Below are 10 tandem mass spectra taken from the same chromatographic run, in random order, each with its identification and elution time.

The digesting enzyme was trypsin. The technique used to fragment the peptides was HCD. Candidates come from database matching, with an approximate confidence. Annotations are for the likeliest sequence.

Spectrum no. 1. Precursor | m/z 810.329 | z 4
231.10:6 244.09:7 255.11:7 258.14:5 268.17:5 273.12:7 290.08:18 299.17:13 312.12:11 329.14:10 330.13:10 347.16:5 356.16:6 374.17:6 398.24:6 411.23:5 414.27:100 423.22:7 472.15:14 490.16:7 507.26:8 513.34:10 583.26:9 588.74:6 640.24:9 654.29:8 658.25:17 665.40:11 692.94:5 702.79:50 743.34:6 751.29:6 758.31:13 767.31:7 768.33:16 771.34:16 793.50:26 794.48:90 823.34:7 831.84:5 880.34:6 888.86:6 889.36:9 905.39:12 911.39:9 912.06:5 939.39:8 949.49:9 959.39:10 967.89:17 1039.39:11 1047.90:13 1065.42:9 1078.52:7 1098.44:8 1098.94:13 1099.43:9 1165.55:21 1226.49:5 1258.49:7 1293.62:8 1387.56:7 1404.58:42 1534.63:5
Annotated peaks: 423.22 = y3 +FEK, 583.26 = y4 +C(+57.02), 654.29 = y5 +A, 768.33 = y6 +N, 905.39 = y7 +H, 1065.42 = y8 +C(+57.02), 1404.58 = y11 +PNQ, 702.79 = y11++, 767.31 = y12++ +E, 831.84 = y13++ +E, 888.86 = y14++ +N, 939.39 = y15++ +T, 967.89 = y16++ +G, 1047.90 = y17++ +C(+57.02), 1098.44 = y18++ +T, 823.34 = y21+++ +GSQ, 330.13 = b3 +EAE, 490.16 = b4 +C(+57.02), 658.25 = b6 +PA, 771.34 = b7 +I, 258.14 = y2-H2O, 751.29 = y6-NH3, 588.74 = y9-NH3++, 1387.56 = y11-NH3, 758.31 = y12-H2O++, 880.34 = y14-NH3++, 959.39 = y16-NH3++, 1039.39 = y17-NH3++, 312.12 = b3-H2O, 472.15 = b4-H2O, 640.24 = b6-H2O, 743.34 = a7, 244.09 = internal-NE, 255.11 = internal-GSQ-H2O, 273.12 = internal-GSQ, 290.08 = internal-EC(+57.02), 374.17 = internal-GSQT, 889.36 = y14++ iso1, 1098.94 = y18++ iso1
Top candidate: EAEC(+57.02)PAIGSQTC(+57.02)GTNEEPNQC(+57.02)HNAC(+57.02)FEK (0.99)
Recorded at 28.3 min

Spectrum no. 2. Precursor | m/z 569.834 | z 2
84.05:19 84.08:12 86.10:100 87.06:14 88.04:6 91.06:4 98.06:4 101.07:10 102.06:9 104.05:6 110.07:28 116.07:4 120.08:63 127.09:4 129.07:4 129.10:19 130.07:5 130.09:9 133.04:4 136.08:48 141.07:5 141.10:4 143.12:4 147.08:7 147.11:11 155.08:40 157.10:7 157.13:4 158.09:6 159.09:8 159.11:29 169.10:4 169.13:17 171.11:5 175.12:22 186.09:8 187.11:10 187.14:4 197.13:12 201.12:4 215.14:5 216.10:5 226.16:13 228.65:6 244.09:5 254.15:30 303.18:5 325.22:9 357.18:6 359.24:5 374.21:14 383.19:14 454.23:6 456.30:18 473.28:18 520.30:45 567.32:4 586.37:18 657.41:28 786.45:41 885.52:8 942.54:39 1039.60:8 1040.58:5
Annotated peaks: 175.12 = y1 +R, 303.18 = y3 +GA, 374.21 = y4 +A, 473.28 = y5 +V, 586.37 = y6 +L, 657.41 = y7 +A, 786.45 = y8 +E, 885.52 = y9 +V, 942.54 = y10 +G, 1039.60 = y11 +P, 520.30 = y11++, 197.13 = b2 +VP, 254.15 = b3 +G, 158.09 = y1-NH3, 169.13 = a2, 226.16 = a3, 101.07 = internal-AG-CO, 127.09 = internal-PG-CO, 129.07 = internal-AG, 129.10 = internal-GV-CO, 143.12 = internal-VA-CO, 155.08 = internal-PG, 157.10 = internal-GV, 171.11 = internal-VA, 383.19 = internal-PGVE, 454.23 = internal-PGVEA, 567.32 = internal-PGVEAL, 84.05 = imm E-H2O, 86.10 = imm L/I, 102.06 = imm E
Top candidate: VPGVEALVAGAR (0.99)
Recorded at 44.6 min

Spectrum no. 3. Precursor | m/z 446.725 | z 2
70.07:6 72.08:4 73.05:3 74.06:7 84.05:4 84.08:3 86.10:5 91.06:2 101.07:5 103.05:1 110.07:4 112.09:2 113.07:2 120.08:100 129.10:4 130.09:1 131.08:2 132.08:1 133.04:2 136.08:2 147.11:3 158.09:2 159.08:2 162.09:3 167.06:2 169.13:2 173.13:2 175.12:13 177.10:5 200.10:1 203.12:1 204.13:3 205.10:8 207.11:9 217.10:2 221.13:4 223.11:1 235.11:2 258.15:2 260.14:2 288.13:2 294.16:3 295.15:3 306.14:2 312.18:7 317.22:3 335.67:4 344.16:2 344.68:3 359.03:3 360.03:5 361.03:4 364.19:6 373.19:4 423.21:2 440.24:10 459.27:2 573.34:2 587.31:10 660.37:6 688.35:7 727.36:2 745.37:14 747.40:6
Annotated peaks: 175.12 = y1 +R, 312.18 = y2 +H, 440.24 = y3 +Q, 587.31 = y4 +F, 294.16 = y4++, 688.35 = y5 +T, 344.68 = y5++, 745.37 = y6 +G, 373.19 = y6++, 205.10 = b2 +FG, 306.14 = b3 +T, 158.09 = y1-NH3, 295.15 = y2-NH3, 423.21 = y3-NH3, 335.67 = y5-H2O++, 727.36 = y6-H2O, 364.19 = y6-H2O++, 288.13 = b3-H2O, 177.10 = a2, 131.08 = internal-GT-CO, 159.08 = internal-GT, 74.06 = imm T, 84.05 = imm Q-NH3, 101.07 = imm Q, 110.07 = imm H, 112.09 = imm R-NH3, 120.08 = imm F
Top candidate: FGTFQHR (0.99)
Recorded at 13.8 min

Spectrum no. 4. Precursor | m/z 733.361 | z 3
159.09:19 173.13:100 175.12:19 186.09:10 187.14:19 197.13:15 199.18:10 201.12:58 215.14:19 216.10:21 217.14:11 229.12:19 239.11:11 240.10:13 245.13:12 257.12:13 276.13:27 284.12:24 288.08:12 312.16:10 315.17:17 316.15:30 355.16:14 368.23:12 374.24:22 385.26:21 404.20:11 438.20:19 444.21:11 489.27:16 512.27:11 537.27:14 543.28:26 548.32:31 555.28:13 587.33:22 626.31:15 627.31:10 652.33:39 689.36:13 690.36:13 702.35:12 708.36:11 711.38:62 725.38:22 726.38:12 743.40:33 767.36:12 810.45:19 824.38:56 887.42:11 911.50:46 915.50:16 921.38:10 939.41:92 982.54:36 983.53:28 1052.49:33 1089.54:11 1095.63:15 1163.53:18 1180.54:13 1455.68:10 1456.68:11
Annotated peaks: 374.24 = y3 +NLK, 489.27 = y4 +D, 652.33 = y5 +Y, 767.36 = y6 +D, 824.38 = y7 +G, 939.41 = y8 +D, 1052.49 = y9 +I, 1180.54 = y10 +Q, 1455.68 = y12 +FQ, 201.12 = b2 +TV, 316.15 = b3 +D, 743.40 = b7, 1163.53 = y10-NH3, 512.27 = b5-H2O, 626.31 = b6-H2O, 725.38 = b7-H2O, 173.13 = a2, 187.14 = internal-LT-CO, 197.13 = internal-LT-H2O, 215.14 = internal-LT, 216.10 = internal-TN, 229.12 = internal-DL, 257.12 = internal-QQ, 276.13 = internal-FQ, 288.08 = internal-DGD, 315.17 = internal-TNV, 404.20 = internal-FQQ, 444.21 = internal-DLTN, 1456.68 = y12 iso1
Top candidate: TVDLTNVFQQIDGDYDNLK (0.99)
Recorded at 79.0 min

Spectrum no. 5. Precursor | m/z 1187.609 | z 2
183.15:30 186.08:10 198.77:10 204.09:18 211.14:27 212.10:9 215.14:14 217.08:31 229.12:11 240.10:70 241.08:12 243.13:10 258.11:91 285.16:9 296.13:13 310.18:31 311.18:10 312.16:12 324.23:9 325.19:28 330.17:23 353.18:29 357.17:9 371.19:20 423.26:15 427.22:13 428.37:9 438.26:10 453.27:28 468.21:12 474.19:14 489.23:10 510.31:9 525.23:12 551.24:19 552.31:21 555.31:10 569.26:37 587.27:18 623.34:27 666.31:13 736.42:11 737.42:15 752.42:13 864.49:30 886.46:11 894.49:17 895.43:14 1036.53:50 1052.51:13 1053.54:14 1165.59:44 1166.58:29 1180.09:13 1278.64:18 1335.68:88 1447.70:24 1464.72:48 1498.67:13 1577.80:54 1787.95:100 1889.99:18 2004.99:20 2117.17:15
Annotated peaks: 310.18 = y2 +YK, 423.26 = y3 +L, 552.31 = y4 +E, 623.34 = y5 +A, 736.42 = y6 +L, 864.49 = y7 +Q, 1036.53 = y9 +GD, 1165.59 = y10 +E, 1335.68 = y12 +GL, 1464.72 = y13 +E, 1577.80 = y14 +L, 1787.95 = y16 +PI, 894.49 = y16++, 258.11 = b2 +EQ, 371.19 = b3 +I, 587.27 = b5 +DT, 1447.70 = y13-NH3, 240.10 = b2-H2O, 241.08 = b2-NH3, 353.18 = b3-H2O, 468.21 = b4-H2O, 569.26 = b5-H2O, 666.31 = b6-H2O, 183.15 = internal-PI-CO, 211.14 = internal-PI, 215.14 = internal-LE-CO, 217.08 = internal-DT, 229.12 = internal-ID, 243.13 = internal-LE, 312.16 = internal-IDT-H2O, 324.23 = internal-PIL, 330.17 = internal-IDT, 427.22 = internal-IDTP, 453.27 = internal-PILE
Top candidate: EQIDTPILEGLEGDQLAELYK (0.99)
Recorded at 77.6 min

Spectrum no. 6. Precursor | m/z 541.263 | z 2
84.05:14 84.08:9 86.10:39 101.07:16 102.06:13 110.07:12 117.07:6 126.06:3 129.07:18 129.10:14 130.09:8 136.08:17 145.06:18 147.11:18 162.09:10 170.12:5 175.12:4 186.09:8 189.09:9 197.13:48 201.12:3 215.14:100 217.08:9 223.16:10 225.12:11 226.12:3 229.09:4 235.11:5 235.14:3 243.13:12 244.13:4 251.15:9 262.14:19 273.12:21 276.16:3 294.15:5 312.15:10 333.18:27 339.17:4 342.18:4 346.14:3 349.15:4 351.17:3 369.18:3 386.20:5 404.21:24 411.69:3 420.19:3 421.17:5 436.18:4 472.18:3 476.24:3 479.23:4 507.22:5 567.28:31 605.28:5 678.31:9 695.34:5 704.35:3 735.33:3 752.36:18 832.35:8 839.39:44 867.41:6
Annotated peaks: 147.11 = y1 +K, 262.14 = y2 +D, 333.18 = y3 +A, 404.21 = y4 +A, 567.28 = y5 +Y, 695.34 = y6 +Q, 752.36 = y7 +G, 839.39 = y8 +S, 420.19 = y8++, 243.13 = b2 +EI, 678.31 = b6, 129.10 = y1-H2O, 130.09 = y1-NH3, 244.13 = y2-H2O, 386.20 = y4-H2O, 339.17 = y6-H2O++, 735.33 = y7-NH3, 411.69 = y8-NH3++, 225.12 = b2-H2O, 312.15 = b3-H2O, 369.18 = b4-H2O, 102.06 = a1, 215.14 = a2, 117.07 = internal-SG-CO, 145.06 = internal-SG, 186.09 = internal-GQ, 201.12 = internal-IS, 235.11 = internal-YA, 273.12 = internal-SGQ, 349.15 = internal-GQY, 421.17 = internal-YAAD, 436.18 = internal-SGQY, 84.05 = imm E-H2O, 84.08 = imm K-NH3, 86.10 = imm L/I, 101.07 = imm Q, 136.08 = imm Y
Top candidate: EISGQYAADK (0.99)
Recorded at 13.0 min

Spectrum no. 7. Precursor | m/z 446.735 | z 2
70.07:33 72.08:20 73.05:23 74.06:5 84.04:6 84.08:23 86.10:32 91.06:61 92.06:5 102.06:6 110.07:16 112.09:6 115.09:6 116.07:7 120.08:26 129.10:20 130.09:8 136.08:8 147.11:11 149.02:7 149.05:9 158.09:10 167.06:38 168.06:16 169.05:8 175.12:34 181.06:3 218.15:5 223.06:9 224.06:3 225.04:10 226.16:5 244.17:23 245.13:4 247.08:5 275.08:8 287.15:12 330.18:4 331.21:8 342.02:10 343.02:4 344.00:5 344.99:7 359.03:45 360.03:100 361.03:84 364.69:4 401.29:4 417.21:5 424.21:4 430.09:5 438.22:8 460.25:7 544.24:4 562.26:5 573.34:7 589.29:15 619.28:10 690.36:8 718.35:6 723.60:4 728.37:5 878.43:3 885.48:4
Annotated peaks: 175.12 = y1 +R, 331.21 = y3 +GV, 460.25 = y4 +E, 589.29 = y5 +E, 562.26 = b4, 619.28 = b5 +G, 718.35 = b6 +V, 158.09 = y1-NH3, 728.37 = y6-NH3, 364.69 = y6-NH3++, 287.15 = b2-NH3, 544.24 = b4-H2O, 438.22 = precursor-NH3++, 72.08 = imm V, 84.04 = imm E-H2O, 102.06 = imm E, 112.09 = imm R-NH3, 120.08 = imm F
Top candidate: FREEGVR (0.99)
Recorded at 9.7 min

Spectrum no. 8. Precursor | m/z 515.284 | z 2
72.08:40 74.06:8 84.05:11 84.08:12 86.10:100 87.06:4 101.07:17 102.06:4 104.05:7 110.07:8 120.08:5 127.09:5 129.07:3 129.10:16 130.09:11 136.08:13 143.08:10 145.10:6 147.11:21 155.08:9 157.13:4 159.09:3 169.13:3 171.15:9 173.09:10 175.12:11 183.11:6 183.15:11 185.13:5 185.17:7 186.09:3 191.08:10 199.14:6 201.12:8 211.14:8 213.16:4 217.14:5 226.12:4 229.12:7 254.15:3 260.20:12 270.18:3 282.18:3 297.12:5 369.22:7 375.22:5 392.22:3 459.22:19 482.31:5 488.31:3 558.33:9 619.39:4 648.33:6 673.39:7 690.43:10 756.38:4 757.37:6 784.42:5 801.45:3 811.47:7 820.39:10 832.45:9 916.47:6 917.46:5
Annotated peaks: 147.11 = y1 +K, 260.20 = y2 +I, 375.22 = y3 +D, 488.31 = y4 +L, 673.39 = y6 +GQ, 801.45 = y7 +Q, 916.47 = y8 +D, 229.12 = b2 +LD, 129.10 = y1-H2O, 130.09 = y1-NH3, 784.42 = y7-NH3, 392.22 = y7-H2O++, 201.12 = a2, 84.05 = imm Q-NH3, 84.08 = imm K-NH3, 86.10 = imm L/I, 101.07 = imm Q
Top candidate: LDQGQLDIK (0.99)
Recorded at 26.6 min

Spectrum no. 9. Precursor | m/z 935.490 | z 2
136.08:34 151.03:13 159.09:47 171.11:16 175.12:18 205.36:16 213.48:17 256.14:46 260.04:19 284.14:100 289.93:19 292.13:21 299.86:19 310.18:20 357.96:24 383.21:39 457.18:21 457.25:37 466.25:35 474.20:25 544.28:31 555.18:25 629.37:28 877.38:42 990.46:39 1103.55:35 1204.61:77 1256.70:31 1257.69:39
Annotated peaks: 310.18 = y2 +YK, 457.25 = y3 +F, 544.28 = y4 +S, 877.38 = y7 +SMD, 990.46 = y8 +L, 1103.55 = y9 +I, 171.11 = b2 +LG, 256.14 = internal-PW-CO, 284.14 = internal-PW, 383.21 = internal-PWV, 136.08 = imm Y, 159.09 = imm W
Top candidate: LGIPWVTILSMDSFYK (0.90)
Recorded at 94.9 min

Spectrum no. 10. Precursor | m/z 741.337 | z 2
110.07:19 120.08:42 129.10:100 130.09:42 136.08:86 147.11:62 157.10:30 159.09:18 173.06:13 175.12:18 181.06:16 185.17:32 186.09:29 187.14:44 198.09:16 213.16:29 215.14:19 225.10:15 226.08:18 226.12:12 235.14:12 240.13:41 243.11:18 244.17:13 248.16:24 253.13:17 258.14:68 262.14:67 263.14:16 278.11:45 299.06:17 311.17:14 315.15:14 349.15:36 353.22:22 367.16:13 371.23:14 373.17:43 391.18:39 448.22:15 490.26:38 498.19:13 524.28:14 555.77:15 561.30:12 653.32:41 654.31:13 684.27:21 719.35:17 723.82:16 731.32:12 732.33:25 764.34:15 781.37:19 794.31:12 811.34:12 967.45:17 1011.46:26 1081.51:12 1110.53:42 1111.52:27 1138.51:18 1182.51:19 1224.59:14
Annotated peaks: 147.11 = y1 +K, 262.14 = y2 +D, 391.18 = y3 +E, 490.26 = y4 +V, 653.32 = y5 +Y, 781.37 = y6 +Q, 967.45 = y7 +W, 1081.51 = y8 +N, 1138.51 = y9 +G, 243.11 = b2 +QN, 129.10 = y1-H2O, 130.09 = y1-NH3, 373.17 = y3-H2O, 764.34 = y6-NH3, 225.10 = b2-H2O, 226.08 = b2-NH3, 498.19 = b5-NH3, 684.27 = b6-NH3, 732.33 = precursor-H2O++, 136.08 = imm Y, 159.09 = imm W
Top candidate: QNTGNWQYVEDK (0.99)
Probably mixed in: GVTIVDKDEEFTK (2+, m/z 740.88): 157.10 = b2, 248.16 = y2, 258.14 = b3, 371.23 = b4, 524.28 = y4, 1011.46 = y8, 1110.53 = y9
Recorded at 29.3 min